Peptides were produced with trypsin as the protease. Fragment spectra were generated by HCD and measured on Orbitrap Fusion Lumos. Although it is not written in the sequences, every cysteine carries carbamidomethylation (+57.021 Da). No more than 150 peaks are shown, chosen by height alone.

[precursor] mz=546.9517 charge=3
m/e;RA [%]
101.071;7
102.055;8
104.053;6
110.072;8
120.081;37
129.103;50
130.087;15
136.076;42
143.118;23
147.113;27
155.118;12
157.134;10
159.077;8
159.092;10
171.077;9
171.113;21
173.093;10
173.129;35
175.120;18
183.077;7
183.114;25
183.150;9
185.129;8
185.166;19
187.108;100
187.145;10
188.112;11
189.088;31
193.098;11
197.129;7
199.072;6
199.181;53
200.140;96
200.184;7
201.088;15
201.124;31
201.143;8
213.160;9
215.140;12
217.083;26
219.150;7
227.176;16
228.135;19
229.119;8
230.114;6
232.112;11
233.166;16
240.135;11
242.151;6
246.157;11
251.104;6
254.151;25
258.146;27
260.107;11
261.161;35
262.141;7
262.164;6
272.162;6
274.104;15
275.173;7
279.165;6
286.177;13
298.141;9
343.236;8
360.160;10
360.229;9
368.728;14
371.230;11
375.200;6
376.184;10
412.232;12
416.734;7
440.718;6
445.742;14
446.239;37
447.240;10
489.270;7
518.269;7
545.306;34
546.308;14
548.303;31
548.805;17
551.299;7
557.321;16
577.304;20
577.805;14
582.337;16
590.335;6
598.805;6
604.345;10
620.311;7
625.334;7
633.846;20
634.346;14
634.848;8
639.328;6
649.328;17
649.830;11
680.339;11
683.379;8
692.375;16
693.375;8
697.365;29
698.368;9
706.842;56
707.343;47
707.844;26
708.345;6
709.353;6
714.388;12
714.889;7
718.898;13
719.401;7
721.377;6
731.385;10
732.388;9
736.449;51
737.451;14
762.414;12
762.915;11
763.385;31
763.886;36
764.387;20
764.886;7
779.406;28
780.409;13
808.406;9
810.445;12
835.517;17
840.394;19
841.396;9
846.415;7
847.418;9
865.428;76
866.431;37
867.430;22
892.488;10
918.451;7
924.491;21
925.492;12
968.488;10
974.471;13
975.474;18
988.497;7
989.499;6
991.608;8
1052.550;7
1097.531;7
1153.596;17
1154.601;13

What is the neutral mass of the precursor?
The expression (m/z − 1.00728) × 3 evaluates to 1637.833 Da.

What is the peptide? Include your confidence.
ILDTVEKGYMINDK - 0.99

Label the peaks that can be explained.
immonium E = 102.055; immonium M = 104.053; y1-18 = 129.103; y1-17 = 130.087; immonium Y = 136.076; y1 = 147.113; a2 = 199.181; a2+i = 200.184; b2 = 227.176; y2 = 262.141; y3 = 376.184; y4 = 489.270; y10^2 = 598.805; y5 = 620.311; y11^2 = 649.328; y11^2+i = 649.830; y12^2 = 706.842; y12^2+i = 707.343; y12^2+2i = 707.844; y12^2+3i = 708.345; y13^2 = 763.385; y13^2+i = 763.886; y13^2+2i = 764.387; y13^2+3i = 764.886; y7 = 840.394; y7+i = 841.396; y8 = 968.488; y9 = 1097.531

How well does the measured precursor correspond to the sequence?
The calculated m/z comes out at 546.9518, for an error of -0.1 ppm.